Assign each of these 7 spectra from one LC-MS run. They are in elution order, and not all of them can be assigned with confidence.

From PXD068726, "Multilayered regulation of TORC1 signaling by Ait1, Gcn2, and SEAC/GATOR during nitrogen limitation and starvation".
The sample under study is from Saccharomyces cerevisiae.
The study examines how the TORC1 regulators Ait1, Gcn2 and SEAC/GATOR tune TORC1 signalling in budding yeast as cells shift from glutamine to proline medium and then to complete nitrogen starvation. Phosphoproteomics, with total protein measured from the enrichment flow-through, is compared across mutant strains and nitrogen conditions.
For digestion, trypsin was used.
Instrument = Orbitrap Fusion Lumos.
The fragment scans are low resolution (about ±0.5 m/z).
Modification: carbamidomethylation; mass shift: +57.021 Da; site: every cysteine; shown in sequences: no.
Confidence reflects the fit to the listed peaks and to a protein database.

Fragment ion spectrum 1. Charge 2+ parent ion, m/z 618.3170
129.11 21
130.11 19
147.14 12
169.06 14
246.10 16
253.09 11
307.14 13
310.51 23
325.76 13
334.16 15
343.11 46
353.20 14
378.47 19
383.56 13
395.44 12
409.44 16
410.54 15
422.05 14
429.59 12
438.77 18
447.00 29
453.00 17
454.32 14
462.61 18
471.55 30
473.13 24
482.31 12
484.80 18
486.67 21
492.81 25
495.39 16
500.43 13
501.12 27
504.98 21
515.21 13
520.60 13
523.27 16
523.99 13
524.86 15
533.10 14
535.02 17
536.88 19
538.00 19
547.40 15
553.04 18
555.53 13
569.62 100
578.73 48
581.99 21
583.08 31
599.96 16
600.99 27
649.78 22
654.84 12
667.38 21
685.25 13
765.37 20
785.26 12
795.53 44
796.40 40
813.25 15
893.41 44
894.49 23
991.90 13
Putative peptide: IRT(ph)AQDQPVK, very likely
Order taken from the database: I1-T3, A4-D6
Ion assignments:
129.11 21 y1-H2O
130.11 19 ?
147.14 12 y1
169.06 14 ?
246.10 16 y2
253.09 11 b2-NH3
307.14 13 ?
310.51 23 ?
325.76 13 ?
334.16 15 ?
343.11 46 y3
353.20 14 b3-H3PO4
378.47 19 ?
383.56 13 ?
395.44 12 ?
409.44 16 ?
410.54 15 ?
422.05 14 ?
429.59 12 ?
438.77 18 ?
447.00 29 ?
453.00 17 ?
454.32 14 y4-NH3
462.61 18 ?
471.55 30 y4
473.13 24 ?
482.31 12 ?
484.80 18 ?
486.67 21 ?
492.81 25 ?
495.39 16 ?
500.43 13 ?
501.12 27 ?
504.98 21 ?
515.21 13 ?
520.60 13 ?
523.27 16 ?
523.99 13 ?
524.86 15 ?
533.10 14 ?
535.02 17 ?
536.88 19 ?
538.00 19 ?
547.40 15 ?
553.04 18 ?
555.53 13 ?
569.62 100 p-H3PO4(2+)
578.73 48 ?
581.99 21 ?
583.08 31 ?
599.96 16 ?
600.99 27 ?
649.78 22 ?
654.84 12 ?
667.38 21 b6-H3PO4
685.25 13 ?
765.37 20 b6
785.26 12 y7
795.53 44 b7-H3PO4
796.40 40 ?
813.25 15 ?
893.41 44 b7
894.49 23 b7 13C
991.90 13 ?

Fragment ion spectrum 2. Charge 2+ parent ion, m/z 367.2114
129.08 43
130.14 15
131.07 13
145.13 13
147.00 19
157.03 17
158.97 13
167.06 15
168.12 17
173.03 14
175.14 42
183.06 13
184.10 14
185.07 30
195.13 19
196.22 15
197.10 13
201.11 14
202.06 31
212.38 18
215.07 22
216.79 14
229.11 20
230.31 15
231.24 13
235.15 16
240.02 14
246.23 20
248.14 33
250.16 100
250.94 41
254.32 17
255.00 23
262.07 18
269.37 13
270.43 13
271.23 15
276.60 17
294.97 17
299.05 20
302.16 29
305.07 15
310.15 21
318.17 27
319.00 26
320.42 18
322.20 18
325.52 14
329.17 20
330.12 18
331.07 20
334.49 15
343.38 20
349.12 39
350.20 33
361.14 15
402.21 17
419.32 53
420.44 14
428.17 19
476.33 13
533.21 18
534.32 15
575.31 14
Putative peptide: SITLGDK, long shot; SLTLGDK, long shot; GTVDITK, long shot
Ion assignments, assuming the first:
129.08 43 y1-H2O
130.14 15 ?
131.07 13 ?
145.13 13 ?
147.00 19 y1
157.03 17 ?
158.97 13 ?
167.06 15 ?
168.12 17 ?
173.03 14 a2
175.14 42 ?
183.06 13 b2-H2O
184.10 14 ?
185.07 30 ?
195.13 19 ?
196.22 15 ?
197.10 13 ?
201.11 14 b2
202.06 31 ?
212.38 18 ?
215.07 22 ?
216.79 14 ?
229.11 20 ?
230.31 15 ?
231.24 13 ?
235.15 16 ?
240.02 14 ?
246.23 20 ?
248.14 33 ?
250.16 100 ?
250.94 41 ?
254.32 17 ?
255.00 23 ?
262.07 18 y2
269.37 13 ?
270.43 13 ?
271.23 15 ?
276.60 17 ?
294.97 17 ?
299.05 20 ?
302.16 29 b3
305.07 15 ?
310.15 21 ?
318.17 27 ?
319.00 26 ?
320.42 18 ?
322.20 18 ?
325.52 14 ?
329.17 20 ?
330.12 18 ?
331.07 20 ?
334.49 15 ?
343.38 20 ?
349.12 39 ?
350.20 33 ?
361.14 15 ?
402.21 17 ?
419.32 53 ?
420.44 14 ?
428.17 19 ?
476.33 13 ?
533.21 18 y5
534.32 15 ?
575.31 14 ?

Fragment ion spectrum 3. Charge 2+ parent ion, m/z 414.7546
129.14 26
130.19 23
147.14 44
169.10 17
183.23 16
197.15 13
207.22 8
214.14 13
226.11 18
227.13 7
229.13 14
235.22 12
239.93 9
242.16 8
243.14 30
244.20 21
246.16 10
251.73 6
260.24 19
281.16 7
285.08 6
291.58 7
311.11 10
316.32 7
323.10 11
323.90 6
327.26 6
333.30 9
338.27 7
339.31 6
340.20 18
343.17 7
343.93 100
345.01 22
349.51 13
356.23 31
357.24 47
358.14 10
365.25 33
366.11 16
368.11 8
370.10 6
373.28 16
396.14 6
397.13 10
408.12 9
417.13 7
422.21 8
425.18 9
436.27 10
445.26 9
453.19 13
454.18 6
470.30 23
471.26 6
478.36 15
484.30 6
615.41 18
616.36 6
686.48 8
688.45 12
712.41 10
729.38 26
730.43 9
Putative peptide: VNNQLIK, very likely
Order taken from the database: N3-Q4
Ion assignments:
129.14 26 y1-H2O
130.19 23 ?
147.14 44 y1
169.10 17 ?
183.23 16 ?
197.15 13 b2-NH3
207.22 8 ?
214.14 13 b2
226.11 18 ?
227.13 7 ?
229.13 14 ?
235.22 12 ?
239.93 9 ?
242.16 8 y2-H2O
243.14 30 y2-NH3
244.20 21 ?
246.16 10 ?
251.73 6 ?
260.24 19 y2
281.16 7 ?
285.08 6 ?
291.58 7 ?
311.11 10 b3-NH3
316.32 7 ?
323.10 11 ?
323.90 6 ?
327.26 6 ?
333.30 9 ?
338.27 7 ?
339.31 6 ?
340.20 18 ?
343.17 7 ?
343.93 100 ?
345.01 22 ?
349.51 13 ?
356.23 31 y3-NH3
357.24 47 ?
358.14 10 ?
365.25 33 y6(2+)
366.11 16 ?
368.11 8 ?
370.10 6 ?
373.28 16 y3
396.14 6 ?
397.13 10 ?
408.12 9 ?
417.13 7 ?
422.21 8 ?
425.18 9 ?
436.27 10 ?
445.26 9 ?
453.19 13 ?
454.18 6 ?
470.30 23 ?
471.26 6 ?
478.36 15 ?
484.30 6 y4-NH3
615.41 18 y5
616.36 6 y5 13C
686.48 8 ?
688.45 12 ?
712.41 10 y6-NH3
729.38 26 y6
730.43 9 y6 13C

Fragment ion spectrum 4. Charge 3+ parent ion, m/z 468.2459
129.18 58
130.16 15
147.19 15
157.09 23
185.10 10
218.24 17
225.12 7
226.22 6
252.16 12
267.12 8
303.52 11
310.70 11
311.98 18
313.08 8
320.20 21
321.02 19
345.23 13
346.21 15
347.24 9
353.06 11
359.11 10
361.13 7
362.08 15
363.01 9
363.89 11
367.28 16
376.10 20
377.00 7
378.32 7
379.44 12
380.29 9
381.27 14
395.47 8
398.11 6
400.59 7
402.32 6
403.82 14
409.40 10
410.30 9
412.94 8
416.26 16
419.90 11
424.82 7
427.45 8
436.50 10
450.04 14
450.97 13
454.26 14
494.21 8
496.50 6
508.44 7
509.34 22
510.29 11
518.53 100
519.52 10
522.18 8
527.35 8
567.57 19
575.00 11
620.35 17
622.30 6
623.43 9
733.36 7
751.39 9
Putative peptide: GVIPERAPS(ph)PTAK, near certain
Order taken from the database: G1-V2, A7-S9, P10-T11
Ion assignments:
129.18 58 a2 or y1-H2O
130.16 15 ?
147.19 15 y1
157.09 23 b2
185.10 10 ?
218.24 17 y2
225.12 7 ?
226.22 6 ?
252.16 12 b3-H2O
267.12 8 ?
303.52 11 ?
310.70 11 ?
311.98 18 ?
313.08 8 ?
320.20 21 ?
321.02 19 ?
345.23 13 ?
346.21 15 ?
347.24 9 ?
353.06 11 ?
359.11 10 ?
361.13 7 ?
362.08 15 ?
363.01 9 ?
363.89 11 ?
367.28 16 b4
376.10 20 ?
377.00 7 ?
378.32 7 ?
379.44 12 ?
380.29 9 ?
381.27 14 ?
395.47 8 ?
398.11 6 ?
400.59 7 ?
402.32 6 ?
403.82 14 ?
409.40 10 ?
410.30 9 ?
412.94 8 ?
416.26 16 y4
419.90 11 ?
424.82 7 ?
427.45 8 ?
436.50 10 ?
450.04 14 ?
450.97 13 ?
454.26 14 y8(2+)
494.21 8 ?
496.50 6 ?
508.44 7 ?
509.34 22 ?
510.29 11 ?
518.53 100 y10-H3PO4(2+) or y9(2+)
519.52 10 ?
522.18 8 ?
527.35 8 ?
567.57 19 y10(2+)
575.00 11 y11-H3PO4(2+)
620.35 17 ?
622.30 6 ?
623.43 9 ?
733.36 7 y7-H2O
751.39 9 y7

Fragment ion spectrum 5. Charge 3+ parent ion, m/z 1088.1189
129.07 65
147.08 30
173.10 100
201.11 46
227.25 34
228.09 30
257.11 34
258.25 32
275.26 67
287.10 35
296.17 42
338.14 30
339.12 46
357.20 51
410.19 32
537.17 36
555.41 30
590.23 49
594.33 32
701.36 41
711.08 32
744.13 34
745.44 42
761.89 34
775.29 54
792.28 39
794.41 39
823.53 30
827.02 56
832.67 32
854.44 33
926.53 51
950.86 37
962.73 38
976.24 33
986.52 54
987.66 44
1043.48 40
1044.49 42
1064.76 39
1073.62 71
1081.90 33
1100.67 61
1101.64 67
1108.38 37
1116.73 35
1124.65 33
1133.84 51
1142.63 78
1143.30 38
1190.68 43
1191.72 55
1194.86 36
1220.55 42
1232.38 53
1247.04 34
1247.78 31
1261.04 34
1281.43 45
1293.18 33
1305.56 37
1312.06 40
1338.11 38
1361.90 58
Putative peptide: SLSS(ph)AQSSSSGPS(ph)SSSEEDDSRDIESLDKK, long shot; SLSS(ph)AQSSSSGPSS(ph)SSEEDDSRDIESLDKK, long shot; SLS(ph)SAQSSSSGPS(ph)SSSEEDDSRDIESLDKK, long shot; SLS(ph)SAQSSSSGPSS(ph)SSEEDDSRDIESLDKK, long shot
Ion assignments, assuming the first:
129.07 65 y1-H2O
147.08 30 y1
173.10 100 a2
201.11 46 b2
227.25 34 ?
228.09 30 ?
257.11 34 ?
258.25 32 ?
275.26 67 y2
287.10 35 ?
296.17 42 ?
338.14 30 ?
339.12 46 ?
357.20 51 b4-H3PO4
410.19 32 ?
537.17 36 ?
555.41 30 ?
590.23 49 y5
594.33 32 ?
701.36 41 ?
711.08 32 ?
744.13 34 ?
745.44 42 ?
761.89 34 ?
775.29 54 ?
792.28 39 ?
794.41 39 ?
823.53 30 ?
827.02 56 ?
832.67 32 y7
854.44 33 ?
926.53 51 ?
950.86 37 ?
962.73 38 ?
976.24 33 ?
986.52 54 ?
987.66 44 ?
1043.48 40 ?
1044.49 42 ?
1064.76 39 ?
1073.62 71 ?
1081.90 33 ?
1100.67 61 ?
1101.64 67 ?
1108.38 37 ?
1116.73 35 ?
1124.65 33 ?
1133.84 51 ?
1142.63 78 ?
1143.30 38 ?
1190.68 43 y10
1191.72 55 ?
1194.86 36 ?
1220.55 42 ?
1232.38 53 ?
1247.04 34 ?
1247.78 31 ?
1261.04 34 ?
1281.43 45 ?
1293.18 33 ?
1305.56 37 ?
1312.06 40 ?
1338.11 38 ?
1361.90 58 ?

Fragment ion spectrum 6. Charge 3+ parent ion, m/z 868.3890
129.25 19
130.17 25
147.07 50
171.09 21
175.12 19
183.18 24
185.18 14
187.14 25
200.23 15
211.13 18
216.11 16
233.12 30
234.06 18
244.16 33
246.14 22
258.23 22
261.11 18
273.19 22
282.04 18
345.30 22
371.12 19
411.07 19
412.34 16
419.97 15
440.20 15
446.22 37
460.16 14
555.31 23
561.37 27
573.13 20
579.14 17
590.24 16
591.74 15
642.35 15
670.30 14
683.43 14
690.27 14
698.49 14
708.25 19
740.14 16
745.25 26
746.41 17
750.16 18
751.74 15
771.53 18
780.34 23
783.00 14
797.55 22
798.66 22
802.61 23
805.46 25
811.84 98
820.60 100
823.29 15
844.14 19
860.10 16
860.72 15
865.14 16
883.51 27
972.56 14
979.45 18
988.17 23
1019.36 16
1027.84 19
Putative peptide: none found

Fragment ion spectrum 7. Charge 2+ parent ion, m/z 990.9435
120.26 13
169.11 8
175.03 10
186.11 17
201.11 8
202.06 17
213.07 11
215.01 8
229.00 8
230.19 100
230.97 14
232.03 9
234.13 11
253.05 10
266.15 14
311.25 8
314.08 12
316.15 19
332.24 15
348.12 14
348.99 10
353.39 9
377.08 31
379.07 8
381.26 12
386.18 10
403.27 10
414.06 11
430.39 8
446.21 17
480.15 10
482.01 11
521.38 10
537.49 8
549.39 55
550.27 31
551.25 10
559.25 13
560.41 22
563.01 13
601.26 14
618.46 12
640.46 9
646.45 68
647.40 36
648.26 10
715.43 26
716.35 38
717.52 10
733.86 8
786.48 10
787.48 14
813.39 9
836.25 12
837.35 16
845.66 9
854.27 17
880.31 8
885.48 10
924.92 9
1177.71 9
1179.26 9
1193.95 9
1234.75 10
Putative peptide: DNFLSLDYEAPS(ph)PAFSK, very likely
Order taken from the database: D1-N2, L4-L6, D7-A10, P13-A14, S16-K17
Ion assignments:
120.26 13 F immonium
169.11 8 ?
175.03 10 ?
186.11 17 ?
201.11 8 ?
202.06 17 a2
213.07 11 b2-NH3
215.01 8 ?
229.00 8 ?
230.19 100 b2
230.97 14 ?
232.03 9 ?
234.13 11 y2
253.05 10 ?
266.15 14 ?
311.25 8 ?
314.08 12 ?
316.15 19 ?
332.24 15 ?
348.12 14 ?
348.99 10 ?
353.39 9 ?
377.08 31 b3
379.07 8 ?
381.26 12 y3
386.18 10 ?
403.27 10 ?
414.06 11 ?
430.39 8 ?
446.21 17 ?
480.15 10 ?
482.01 11 ?
521.38 10 ?
537.49 8 ?
549.39 55 y5
550.27 31 ?
551.25 10 ?
559.25 13 b5-H2O
560.41 22 b5-NH3
563.01 13 ?
601.26 14 ?
618.46 12 y6-H3PO4
640.46 9 ?
646.45 68 y11(2+)
647.40 36 ?
648.26 10 ?
715.43 26 y7-H3PO4
716.35 38 y6
717.52 10 y6 13C
733.86 8 ?
786.48 10 y8-H3PO4
787.48 14 b7-H2O
813.39 9 y7
836.25 12 ?
837.35 16 ?
845.66 9 ?
854.27 17 ?
880.31 8 ?
885.48 10 ?
924.92 9 ?
1177.71 9 ?
1179.26 9 ?
1193.95 9 ?
1234.75 10 ?